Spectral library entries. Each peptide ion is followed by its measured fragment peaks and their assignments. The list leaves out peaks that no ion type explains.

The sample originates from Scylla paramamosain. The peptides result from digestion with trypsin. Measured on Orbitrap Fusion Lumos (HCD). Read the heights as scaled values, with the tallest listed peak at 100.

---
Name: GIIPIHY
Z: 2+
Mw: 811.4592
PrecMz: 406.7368
mass: [110.071, 136.076, 143.118, 171.113, 182.081, 183.149, 211.144, 223.155, 251.150, 265.142, 301.130, 319.140, 348.203, 432.224, 461.286, 511.266, 529.276, 642.360]
int: [84.4, 5.0, 90.0, 12.7, 1.8, 12.3, 6.5, 4.3, 16.9, 5.8, 25.4, 100.0, 19.4, 7.0, 2.4, 2.0, 14.4, 2.3]
label: ["immonium H", "immonium Y", "a2", "b2", "y1", "int. IP-CO", "int. IP", "int. IH-CO", "int. IH", "y4++", "y2-H2O", "y2", "int. PIH", "y3", "int. IPIH", "y4-H2O", "y4", "y5"]
Est. probability: 98%